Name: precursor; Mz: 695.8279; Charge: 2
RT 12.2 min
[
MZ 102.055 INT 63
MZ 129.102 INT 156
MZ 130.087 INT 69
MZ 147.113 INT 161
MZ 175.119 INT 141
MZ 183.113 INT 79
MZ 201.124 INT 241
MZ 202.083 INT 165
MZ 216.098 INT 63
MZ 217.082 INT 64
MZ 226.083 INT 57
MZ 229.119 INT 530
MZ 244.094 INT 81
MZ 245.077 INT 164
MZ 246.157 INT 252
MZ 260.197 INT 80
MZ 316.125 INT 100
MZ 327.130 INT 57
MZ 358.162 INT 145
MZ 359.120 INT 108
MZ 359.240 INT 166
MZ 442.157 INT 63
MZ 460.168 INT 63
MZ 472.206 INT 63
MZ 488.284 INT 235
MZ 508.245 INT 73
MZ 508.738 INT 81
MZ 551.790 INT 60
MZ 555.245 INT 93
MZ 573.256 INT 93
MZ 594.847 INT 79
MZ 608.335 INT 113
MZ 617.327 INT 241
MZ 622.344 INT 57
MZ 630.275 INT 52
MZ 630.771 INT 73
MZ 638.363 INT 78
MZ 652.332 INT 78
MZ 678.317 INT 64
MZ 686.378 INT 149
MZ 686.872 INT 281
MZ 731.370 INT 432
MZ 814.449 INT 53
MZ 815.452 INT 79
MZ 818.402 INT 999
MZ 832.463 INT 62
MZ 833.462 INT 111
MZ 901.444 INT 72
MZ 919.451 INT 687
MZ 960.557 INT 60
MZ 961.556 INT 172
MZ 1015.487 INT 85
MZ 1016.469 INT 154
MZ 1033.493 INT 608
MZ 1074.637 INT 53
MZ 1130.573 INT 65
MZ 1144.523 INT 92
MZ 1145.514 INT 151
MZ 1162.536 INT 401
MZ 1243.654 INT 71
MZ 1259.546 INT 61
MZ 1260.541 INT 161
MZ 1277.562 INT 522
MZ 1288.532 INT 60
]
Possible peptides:
1. IDENTSNEEIAR [99%]
Modified residues: none | Molecular formula: C55H91N17O25 | Precursor error: +2.9 ppm | Share of listed intensity explained: 74% | Backbone bonds with an ion: 11 of 11 | Protein: Conserved hypothetical archaeal protein (MMP0059, Q6M158) | Organism: Methanococcus maripaludis | Precursor neutral mass: 1389.641 Da | Residues the ladder does not order: none
Marked peaks: 102.06 imm. E, 175.12 y1, 201.12 a2, 202.08 internal SN, 216.10 internal NT, 217.08 internal DE-CO, 226.08 internal EN-H2O, 229.12 b2, 244.09 internal EN, 245.08 internal DE, 246.16 y2, 358.16 b3, 359.12 internal DEN, 359.24 y3, 460.17 internal DENT, 472.21 b4, 488.28 y4, 508.25 y9-H2O 2+, 508.74 y9-NH3 2+, 555.25 b5-H2O, 573.26 b5, 617.33 y5, 630.28 y11-H2O 2+, 630.77 y11-NH3 2+, 731.37 y6, 818.40 y7, 901.44 y8-H2O, 919.45 y8, 1015.49 y9-H2O, 1016.47 y9-NH3, 1033.49 y9, 1144.52 y10-H2O, 1162.54 y10, 1259.55 y11-H2O, 1260.54 y11-NH3, 1277.56 y11

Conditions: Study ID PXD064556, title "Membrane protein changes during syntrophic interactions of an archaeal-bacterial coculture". The study's record names Nitratidesulfovibrio vulgaris str. Hildenborough and Methanococcus maripaludis S2. Recorded for this sample: treatment: monoculture; material: whole cells; medium: CCMA medium, anaerobic, 37 °C; time: stationary phase. Proteins were proteolysed with trypsin. These are HCD spectra acquired on Orbitrap Exploris 480.